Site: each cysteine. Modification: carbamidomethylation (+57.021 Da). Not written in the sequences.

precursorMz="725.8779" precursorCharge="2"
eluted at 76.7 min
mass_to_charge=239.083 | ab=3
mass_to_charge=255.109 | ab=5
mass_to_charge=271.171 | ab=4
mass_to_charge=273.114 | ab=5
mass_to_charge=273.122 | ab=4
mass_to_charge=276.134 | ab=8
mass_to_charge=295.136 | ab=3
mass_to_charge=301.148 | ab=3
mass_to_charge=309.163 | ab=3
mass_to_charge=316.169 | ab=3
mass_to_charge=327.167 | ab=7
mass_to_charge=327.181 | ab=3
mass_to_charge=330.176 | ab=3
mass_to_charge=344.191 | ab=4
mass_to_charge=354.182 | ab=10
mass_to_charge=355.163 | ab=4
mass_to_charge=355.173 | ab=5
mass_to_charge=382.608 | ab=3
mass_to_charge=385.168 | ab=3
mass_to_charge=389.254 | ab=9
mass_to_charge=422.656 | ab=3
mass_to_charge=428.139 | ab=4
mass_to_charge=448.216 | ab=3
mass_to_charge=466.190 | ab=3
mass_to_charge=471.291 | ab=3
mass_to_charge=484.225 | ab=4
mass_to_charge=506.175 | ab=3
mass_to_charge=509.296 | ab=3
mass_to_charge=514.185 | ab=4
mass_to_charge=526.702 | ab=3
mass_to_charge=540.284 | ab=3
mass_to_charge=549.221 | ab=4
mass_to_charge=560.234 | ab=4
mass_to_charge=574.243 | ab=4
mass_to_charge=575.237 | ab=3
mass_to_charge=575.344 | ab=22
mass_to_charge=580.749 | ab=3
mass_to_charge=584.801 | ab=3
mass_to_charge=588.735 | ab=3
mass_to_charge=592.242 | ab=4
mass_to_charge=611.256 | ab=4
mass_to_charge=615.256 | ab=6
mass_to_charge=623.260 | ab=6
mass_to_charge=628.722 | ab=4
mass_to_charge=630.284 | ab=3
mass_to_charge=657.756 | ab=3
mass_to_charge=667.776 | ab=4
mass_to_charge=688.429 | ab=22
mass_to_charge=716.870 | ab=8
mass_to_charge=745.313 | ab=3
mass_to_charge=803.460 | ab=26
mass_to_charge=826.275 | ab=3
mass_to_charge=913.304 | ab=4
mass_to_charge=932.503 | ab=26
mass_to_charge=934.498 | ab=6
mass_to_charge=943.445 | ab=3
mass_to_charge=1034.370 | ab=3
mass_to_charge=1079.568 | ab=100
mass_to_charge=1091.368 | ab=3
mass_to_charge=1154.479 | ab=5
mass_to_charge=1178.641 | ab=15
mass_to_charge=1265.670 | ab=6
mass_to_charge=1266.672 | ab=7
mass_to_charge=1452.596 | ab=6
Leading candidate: ANSVFEDLSVTLR
P(correct): 99%
Mods: none; Chemical formula: C63H103N17O22; Mass error: -3.5 ppm; Intensity explained: 63%; Bonds covered: 8 of 12; From protein: Renin receptor (ATP6AP2, P81134); Species: Bos taurus; Measured neutral mass: 1449.741 Da; Residues whose order the peaks leave open: A1-N2, S9-V10, T11-R13
Assignments:
ion	m/z
y(3) +TLR	389.254
y(5) +SV	575.344
y(6) +L	688.429
y(7) +D	803.460
y(8) +E	932.503
y(9) +F	1079.568
y(9) 2+	540.284
y(10) +V	1178.641
y(11) +S	1265.670
b(3) +ANS	273.122
y(2)-NH3	271.171
y(4)-NH3	471.291
b(3)-H2O	255.109
b(4)-H2O	354.182
b(4)-NH3	355.163
b(6)-H2O	630.284
b(7)-H2O	745.313
precursor-H2O 2+	716.870
internal-NSV	301.148
internal-NSVF	448.216
y(11) isotope	1266.672

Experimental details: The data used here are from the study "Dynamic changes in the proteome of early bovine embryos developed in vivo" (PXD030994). Sample species: Bos taurus. The study follows proteome changes across preimplantation development of bovine embryos produced in vivo in superovulated, inseminated donor cows. Pools of embryos at successive stages (8-12 cell, morula, compact morula, blastocyst in these runs) were compared by label-free spectral counting, with pairwise comparisons between consecutive stages. Cleaved with trypsin. Acquisition instrument: timsTOF Pro.